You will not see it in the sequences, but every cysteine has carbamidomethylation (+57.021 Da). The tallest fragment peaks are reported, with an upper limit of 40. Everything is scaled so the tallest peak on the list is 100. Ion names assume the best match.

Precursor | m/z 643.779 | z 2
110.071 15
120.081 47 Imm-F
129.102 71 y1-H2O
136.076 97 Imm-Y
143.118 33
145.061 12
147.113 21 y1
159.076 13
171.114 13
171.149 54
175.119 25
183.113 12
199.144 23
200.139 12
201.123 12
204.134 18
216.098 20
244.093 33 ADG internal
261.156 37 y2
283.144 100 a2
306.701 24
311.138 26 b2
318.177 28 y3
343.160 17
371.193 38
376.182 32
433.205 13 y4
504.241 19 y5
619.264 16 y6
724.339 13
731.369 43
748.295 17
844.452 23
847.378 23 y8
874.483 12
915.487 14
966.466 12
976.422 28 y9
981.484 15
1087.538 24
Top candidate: YFEVEDADGNK
Match probability: 0.99
Modifications: none
Share of listed intensity explained: 50%
Bond coverage: 8 of 10
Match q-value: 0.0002
Source protein: Oxygen-dependent coproporphyrinogen-III oxidase, mitochondrial (CPOX, A0A9L0R251)
Neutral mass: 1285.543 Da

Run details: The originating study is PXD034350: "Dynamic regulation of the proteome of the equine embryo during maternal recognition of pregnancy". organism=Equus caballus. Digest: trypsin. MS instrument: Q Exactive HF | fragmentation: HCD.